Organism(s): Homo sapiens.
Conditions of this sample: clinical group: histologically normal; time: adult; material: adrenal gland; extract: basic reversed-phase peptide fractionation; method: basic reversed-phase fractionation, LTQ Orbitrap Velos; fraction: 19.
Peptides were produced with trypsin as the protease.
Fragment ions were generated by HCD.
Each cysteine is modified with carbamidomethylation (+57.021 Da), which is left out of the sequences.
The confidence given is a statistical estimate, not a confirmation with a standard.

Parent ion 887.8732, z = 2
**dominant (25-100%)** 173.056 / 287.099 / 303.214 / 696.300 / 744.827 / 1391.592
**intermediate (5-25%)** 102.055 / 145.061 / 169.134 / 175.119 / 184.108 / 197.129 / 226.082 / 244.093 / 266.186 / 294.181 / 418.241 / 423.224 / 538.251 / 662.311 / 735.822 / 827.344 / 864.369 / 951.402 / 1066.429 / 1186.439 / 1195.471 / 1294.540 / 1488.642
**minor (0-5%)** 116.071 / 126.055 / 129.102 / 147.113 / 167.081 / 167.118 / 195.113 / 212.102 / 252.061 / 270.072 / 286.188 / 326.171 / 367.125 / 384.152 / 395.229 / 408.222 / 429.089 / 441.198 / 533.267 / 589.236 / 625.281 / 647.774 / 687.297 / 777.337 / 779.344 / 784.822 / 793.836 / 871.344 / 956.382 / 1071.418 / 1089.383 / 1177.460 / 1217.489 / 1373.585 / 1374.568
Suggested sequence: (carb)-ENPPVEDSSDEDDKR
Reliability: 99%
Mods: carbamylation on the N-terminus | Monoisotopic mass: 1773.7289 Da | Backbone bonds with an ion: 14 of 14 | Neutral mass: 1773.732 Da
Ion assignments:
102.055  Imm-E
145.061  a1+
167.118  PP-CO internal
169.134  PV-CO internal
173.056  b1+
175.119  y1+
184.108  NP-CO internal
195.113  PP internal
197.129  PV internal
212.102  NP internal
270.072  b2-NH3+
286.188  y2-NH3+
287.099  b2+
294.181  PPV internal
303.214  y2+
326.171  PVE internal
367.125  b3-NH3+
384.152  b3+
408.222  NPPV internal
418.241  y3+
423.224  PPVE internal
441.198  PVED internal
533.267  y4+
538.251  PPVED internal
589.236  y10-H2O++
625.281  PPVEDS internal
647.774  y11++
662.311  y5+
687.297  y12-H2O++
696.300  y12++
735.822  y13-H2O++
744.827  y13++
777.337  y6+
864.369  y7+
951.402  y8+
1066.429  y9+
1177.460  y10-H2O+
1195.471  y10+
1294.540  y11+
1373.585  y12-H2O+
1374.568  y12-NH3+
1391.592  y12+
1488.642  y13+